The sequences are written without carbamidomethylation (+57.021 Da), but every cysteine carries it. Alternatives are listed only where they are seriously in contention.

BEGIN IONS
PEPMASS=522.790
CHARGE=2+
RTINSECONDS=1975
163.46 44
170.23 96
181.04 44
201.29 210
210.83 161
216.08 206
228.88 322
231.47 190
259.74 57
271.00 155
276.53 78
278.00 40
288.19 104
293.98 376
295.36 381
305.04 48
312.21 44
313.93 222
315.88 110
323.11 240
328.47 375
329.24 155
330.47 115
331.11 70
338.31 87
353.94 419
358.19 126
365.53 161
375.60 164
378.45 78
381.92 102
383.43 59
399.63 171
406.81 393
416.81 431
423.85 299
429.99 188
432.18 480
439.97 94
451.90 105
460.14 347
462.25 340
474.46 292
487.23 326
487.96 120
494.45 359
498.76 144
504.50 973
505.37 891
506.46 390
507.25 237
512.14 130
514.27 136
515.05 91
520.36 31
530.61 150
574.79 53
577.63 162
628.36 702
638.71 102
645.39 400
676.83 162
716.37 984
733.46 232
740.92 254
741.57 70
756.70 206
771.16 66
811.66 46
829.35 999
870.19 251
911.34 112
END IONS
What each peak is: b2 = 216.08, b3-NH3 = 312.21, y5 2+ = 323.11, b6 = 628.36, y5 = 645.39, y6 = 716.37, y7 = 829.35, b8 = 870.19
Best hit: SQIADLLER
Assignment confidence: secure
Runners-up: nothing close
Modified residues: none
Formula: C44H77N13O16
Calculated monoisotopic mass: 1043.5611 Da
Intensity explained: 23%
Backbone bonds with an ion: 5 of 8
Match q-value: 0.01
Residues whose order the peaks leave open: S1-Q2, D5-L6, L7-E8

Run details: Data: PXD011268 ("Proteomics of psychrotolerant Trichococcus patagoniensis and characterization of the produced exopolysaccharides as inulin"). The sample under study is from Trichococcus patagoniensis. Recorded for this sample: strain: DSM 18806T; material: cells; treatment: growth at 30 °C; extract: French press lysate, in-gel tryptic digest; fraction: gel slice a. The protease used was trypsin. Which instrument and fragmentation? LTQ Orbitrap and CID. Expect fragment mass errors of up to 0.5 m/z.